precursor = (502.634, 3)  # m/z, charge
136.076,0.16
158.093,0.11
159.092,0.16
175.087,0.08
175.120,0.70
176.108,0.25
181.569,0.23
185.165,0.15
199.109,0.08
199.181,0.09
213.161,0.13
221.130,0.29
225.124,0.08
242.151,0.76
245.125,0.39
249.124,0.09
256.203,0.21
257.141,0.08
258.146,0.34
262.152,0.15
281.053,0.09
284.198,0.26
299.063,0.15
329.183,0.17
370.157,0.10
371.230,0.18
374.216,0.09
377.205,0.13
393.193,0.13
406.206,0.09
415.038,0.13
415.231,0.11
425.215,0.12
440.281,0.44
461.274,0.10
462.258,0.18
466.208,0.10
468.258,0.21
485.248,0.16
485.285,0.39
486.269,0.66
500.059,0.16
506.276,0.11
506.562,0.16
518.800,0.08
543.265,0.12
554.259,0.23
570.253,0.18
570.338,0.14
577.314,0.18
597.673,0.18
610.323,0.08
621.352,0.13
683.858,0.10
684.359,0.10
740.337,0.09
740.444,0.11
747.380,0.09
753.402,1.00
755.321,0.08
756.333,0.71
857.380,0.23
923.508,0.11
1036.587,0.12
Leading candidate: SK[+42.0106]LVLK[+42.0106]PLHGSSR 0.90
Matched intensity: 28%
Cleavages seen: 9 of 12
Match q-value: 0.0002
From protein: Cleavage factor two protein 2 (CFT2, Q12102)
Protein's organism: Saccharomyces cerevisiae
Neutral mass: 1504.880 Da
Ions assigned: 753.402 y7, 175.120 y1, 245.125 y2-NH3, 258.146 b2, 462.258 y8++, 371.230 b3, 262.152 y2, 377.205 y7++, 1036.587 y9, 543.265 y5, 923.508 y8, 158.093 y1-NH3, 406.206 y4, 518.800 y9++

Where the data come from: The sample analysed here came from Saccharomyces cerevisiae. Recorded for this sample: material: cells; medium: medium lacking leucine and uracil. Digestion enzyme: trypsin. Instrument: Orbitrap Eclipse, HCD.